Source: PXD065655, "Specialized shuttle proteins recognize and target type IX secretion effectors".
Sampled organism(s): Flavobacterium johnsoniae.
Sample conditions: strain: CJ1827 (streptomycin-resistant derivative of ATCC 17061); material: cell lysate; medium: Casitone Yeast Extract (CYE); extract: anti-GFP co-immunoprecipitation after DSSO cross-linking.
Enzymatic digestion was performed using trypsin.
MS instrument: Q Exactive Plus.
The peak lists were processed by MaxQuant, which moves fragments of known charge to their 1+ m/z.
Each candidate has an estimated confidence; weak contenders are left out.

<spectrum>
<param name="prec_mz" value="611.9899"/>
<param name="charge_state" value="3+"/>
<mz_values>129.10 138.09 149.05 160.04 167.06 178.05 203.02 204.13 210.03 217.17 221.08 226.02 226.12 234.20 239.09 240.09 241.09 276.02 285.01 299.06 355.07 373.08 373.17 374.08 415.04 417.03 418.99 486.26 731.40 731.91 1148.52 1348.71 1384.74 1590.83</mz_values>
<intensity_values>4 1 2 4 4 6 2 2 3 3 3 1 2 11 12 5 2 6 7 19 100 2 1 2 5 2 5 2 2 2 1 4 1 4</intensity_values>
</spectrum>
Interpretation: DKEISIATASRDETIGK
Probability correct: 90%
Close rivals: none
Modified residues: none
Theoretical neutral mass: 1832.9480 Da
Explained intensity: 9%
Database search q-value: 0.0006
Protein match: Flotillin (SAMN05444388_10855, A0A1M5R9L7)
Residues: 242-258
Protein's organism: Flavobacterium johnsoniae
Order taken from the database: D1-K2, S5-I15, G16-K17
Fragment matches:
| m/z | ion |
|---|---|
| 129.10 | y1-H2O |
| 1590.83 | y15 |
| 1348.71 | y13 |
| 204.13 | y2 |
| 731.91 | y14 2+ iso1 |
| 731.40 | y14 2+ |
| 486.26 | b4 |
| 226.12 | b2-H2O |
| 373.17 | b3 |